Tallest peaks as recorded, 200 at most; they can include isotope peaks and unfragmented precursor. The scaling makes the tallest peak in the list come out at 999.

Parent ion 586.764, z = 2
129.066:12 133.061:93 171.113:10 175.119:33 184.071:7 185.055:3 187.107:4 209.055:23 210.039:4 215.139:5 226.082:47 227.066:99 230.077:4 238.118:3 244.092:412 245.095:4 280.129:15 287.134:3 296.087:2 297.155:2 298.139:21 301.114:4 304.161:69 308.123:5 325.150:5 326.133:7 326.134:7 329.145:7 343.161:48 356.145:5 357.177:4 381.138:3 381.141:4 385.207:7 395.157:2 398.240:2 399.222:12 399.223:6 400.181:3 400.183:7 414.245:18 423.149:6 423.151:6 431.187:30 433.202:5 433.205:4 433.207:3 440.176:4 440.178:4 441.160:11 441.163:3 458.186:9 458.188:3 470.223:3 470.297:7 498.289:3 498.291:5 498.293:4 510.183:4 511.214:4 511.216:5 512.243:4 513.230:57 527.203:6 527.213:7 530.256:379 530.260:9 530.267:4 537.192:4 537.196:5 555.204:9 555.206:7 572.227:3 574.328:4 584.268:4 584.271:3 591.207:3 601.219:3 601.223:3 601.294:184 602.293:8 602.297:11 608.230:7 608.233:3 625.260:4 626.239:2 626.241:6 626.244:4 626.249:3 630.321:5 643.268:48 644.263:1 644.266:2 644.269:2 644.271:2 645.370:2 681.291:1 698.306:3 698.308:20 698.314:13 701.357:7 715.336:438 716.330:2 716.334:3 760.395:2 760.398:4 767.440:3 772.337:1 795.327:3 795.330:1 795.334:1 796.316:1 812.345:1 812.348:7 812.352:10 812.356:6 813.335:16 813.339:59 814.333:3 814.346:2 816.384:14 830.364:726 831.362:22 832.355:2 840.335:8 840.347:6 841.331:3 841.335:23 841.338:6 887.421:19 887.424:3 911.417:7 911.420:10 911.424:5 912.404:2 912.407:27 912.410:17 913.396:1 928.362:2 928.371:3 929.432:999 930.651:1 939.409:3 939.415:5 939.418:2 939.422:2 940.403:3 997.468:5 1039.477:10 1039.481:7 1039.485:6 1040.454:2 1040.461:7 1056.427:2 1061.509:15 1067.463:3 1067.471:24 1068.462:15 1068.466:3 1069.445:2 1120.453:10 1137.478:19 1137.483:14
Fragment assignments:
mz,ion
175.119,y1
304.161,y2
433.205,y3
530.256,y4
601.294,y5
715.336,y6
830.364,y7
929.432,y8
244.092,b2
343.161,b3
458.188,b4
572.227,b5
643.268,b6
287.134,y2-17
512.243,y4-18
513.230,y4-17
584.268,y5-17
698.308,y6-17
812.352,y7-18
813.339,y7-17
911.420,y8-18
912.407,y8-17
1039.481,y9-18
1040.461,y9-17
226.082,b2-18
227.066,b2-17
325.150,b3-18
326.134,b3-17
440.176,b4-18
441.160,b4-17
555.204,b5-17
625.260,b6-18
626.241,b6-17
230.077,DN internal
280.129,APE-18 internal
298.139,APE internal
301.114,DNA internal
329.145,VDN internal
356.145,PEE internal
400.183,VDNA internal
245.095,b2 iso1
602.293,y5 iso1
602.297,y5 iso1
644.266,b6 iso1
644.269,b6 iso1
716.334,y6 iso1
814.346,y7-17 iso1
831.362,y7 iso1
Assignment: DQVDNAPEER
Estimated probability: 0.99
PTMs: none | Chemical formula: C46H73N15O21 | Backbone bonds with an ion: 8 of 9 | Protein match: Elongation factor Tu (tuf, A0A6N2SEV4) | Protein positions: 50-59 | Taxon: Schaalia odontolytica | Stretches of unproven order: D1-Q2

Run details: The sample analysed here came from Schaalia odontolytica. Conditions of this sample: material: cell wall; medium: brain heart infusion (BHI) broth; time: 24 h growth; extract: mutanolysin-released cell wall proteins. Protein digestion was performed with trypsin. The peptides were measured on Orbitrap Fusion.